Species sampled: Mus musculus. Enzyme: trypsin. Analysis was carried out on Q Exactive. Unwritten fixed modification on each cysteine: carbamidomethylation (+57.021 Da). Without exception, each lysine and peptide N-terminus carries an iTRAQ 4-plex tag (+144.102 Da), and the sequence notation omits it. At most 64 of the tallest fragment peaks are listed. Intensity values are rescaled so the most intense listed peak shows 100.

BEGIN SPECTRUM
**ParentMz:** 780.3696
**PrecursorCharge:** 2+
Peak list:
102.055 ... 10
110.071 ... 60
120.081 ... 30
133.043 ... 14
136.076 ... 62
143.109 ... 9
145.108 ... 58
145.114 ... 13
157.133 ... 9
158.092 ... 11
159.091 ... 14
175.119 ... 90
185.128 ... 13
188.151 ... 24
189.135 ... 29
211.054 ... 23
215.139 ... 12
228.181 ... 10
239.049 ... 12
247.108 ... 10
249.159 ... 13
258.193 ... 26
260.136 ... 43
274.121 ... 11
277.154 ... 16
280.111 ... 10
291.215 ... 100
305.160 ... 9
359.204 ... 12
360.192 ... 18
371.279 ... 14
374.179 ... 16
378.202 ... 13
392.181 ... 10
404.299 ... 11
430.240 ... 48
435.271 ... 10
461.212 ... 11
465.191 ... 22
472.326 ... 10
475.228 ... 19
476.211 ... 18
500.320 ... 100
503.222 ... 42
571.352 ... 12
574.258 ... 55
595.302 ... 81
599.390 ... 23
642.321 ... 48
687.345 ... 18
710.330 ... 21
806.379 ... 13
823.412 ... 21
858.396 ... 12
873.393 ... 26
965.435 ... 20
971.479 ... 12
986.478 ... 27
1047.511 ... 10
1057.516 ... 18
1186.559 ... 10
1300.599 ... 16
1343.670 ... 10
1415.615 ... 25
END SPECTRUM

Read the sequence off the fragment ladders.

The uncharged mass of the precursor at m/z 780.3696 (2+) is 1558.725 Da.

y ladder, read from the C-terminal end, beginning with water plus a proton (19.018):
y1 175.119: +156.101 = R
y 595.302: +420.183 = a gap, left open
y 710.330: +115.028 = D
y 873.393: +163.063 = Y
y 986.478: +113.085 = L/I
y 1057.516: +71.038 = A
y 1186.559: +129.043 = E
y 1300.599: +114.040 = N
Interval from the last y ion to the full peptide (MH+): 259.13 = D with the terminal +144.10

b series from the N-terminal end, starting value H+ (1.007):
b1 260.136: +259.129 = D with the terminal +144.10
b2 374.179: +114.043 = N
b3 503.222: +129.043 = E
b4 574.258: +71.036 = A
b5 687.345: +113.087 = L/I
b7 965.435: +278.090 = a gap, perhaps D + Y, or F + M, or M + M(+15.99)

What the steps support is DNEALYD[420.183 Da]R; they leave the rest open. L stands for leucine or isoleucine, which have the same mass.

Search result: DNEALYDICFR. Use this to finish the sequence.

420.183 = IC[Carbamidomethyl]F (calculated 420.183)
Calculated mass 1558.721 Da; observed 1558.725 Da.

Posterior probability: 0.99
Peak identities:
102.055 → imm E
120.081 → imm F
133.043 → imm C(cam)
136.076 → imm Y
145.108 → whole tag
158.092 → y1-NH3+
175.119 → y1+
260.136 → b1+
305.160 → y2-NH3+
374.179 → b2+
392.181 → int LYD
465.191 → y3-NH3+
475.228 → a3+
503.222 → b3+
574.258 → b4+
595.302 → y4+
687.345 → b5+
710.330 → y5+
873.393 → y6+
965.435 → b7+
986.478 → y7+
1057.516 → y8+
1186.559 → y9+
1300.599 → y10+